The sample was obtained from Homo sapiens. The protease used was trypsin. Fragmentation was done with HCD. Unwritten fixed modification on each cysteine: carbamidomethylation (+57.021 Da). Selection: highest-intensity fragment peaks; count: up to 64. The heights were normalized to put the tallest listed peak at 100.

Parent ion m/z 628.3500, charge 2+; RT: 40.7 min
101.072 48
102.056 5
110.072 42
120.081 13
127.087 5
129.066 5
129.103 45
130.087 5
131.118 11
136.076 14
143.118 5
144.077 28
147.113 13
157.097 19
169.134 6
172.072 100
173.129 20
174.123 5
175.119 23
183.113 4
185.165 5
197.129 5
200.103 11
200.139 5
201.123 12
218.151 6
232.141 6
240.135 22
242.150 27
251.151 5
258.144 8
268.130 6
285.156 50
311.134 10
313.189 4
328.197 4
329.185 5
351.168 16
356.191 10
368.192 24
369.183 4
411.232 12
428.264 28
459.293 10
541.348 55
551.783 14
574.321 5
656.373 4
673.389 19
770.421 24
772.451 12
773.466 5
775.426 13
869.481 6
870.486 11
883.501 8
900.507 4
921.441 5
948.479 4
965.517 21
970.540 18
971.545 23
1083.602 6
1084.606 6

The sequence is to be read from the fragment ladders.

The uncharged mass of the precursor at m/z 628.3500 (2+) is 1254.685 Da.

y ions in order from the C-terminus, measured from water plus a proton (19.018):
y1 147.113: +128.095 = K
y2 218.151: +71.038 = A
y4 459.293: +241.142 = possibly L/I + Q
y5 574.321: +115.028 = D
y6 673.389: +99.068 = V
y7 772.451: +99.062 = V
y8 900.507: +128.056 = Q
y9 971.545: +71.038 = A
MH+ - last y ion: 284.15 = possibly Q + R

b ions read from the N-terminal end; the starting point is a proton (1.007):
b ion 157.097: +156.090 = possibly R, or G + V
b ion 285.156: +128.059 = Q
b ion 356.191: +71.035 = A

Together the steps give {156.090}QAQVVD{241.142}AK, with each open stretch written as its mass.

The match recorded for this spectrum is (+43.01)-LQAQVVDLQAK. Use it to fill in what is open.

156.090 Da is (+43.01)-L, whose residues add up to 156.090.
241.142 Da is LQ, whose residues add up to 241.143.
Calculated mass 1254.693 Da; observed 1254.685 Da.

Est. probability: 0.90
Identified fragments: {"147.113": "y1", "218.151": "y2", "459.293": "y4", "574.321": "y5", "673.389": "y6", "772.451": "y7", "900.507": "y8", "971.545": "y9", "157.097": "b1", "285.156": "b2", "356.191": "b3", "130.087": "y1-NH3", "200.139": "y2-H2O", "201.123": "y2-NH3", "329.185": "y3-NH3", "883.501": "y8-NH3", "268.130": "b2-NH3", "129.103": "a1", "328.197": "a3", "313.189": "int LQA", "101.072": "imm. Q"}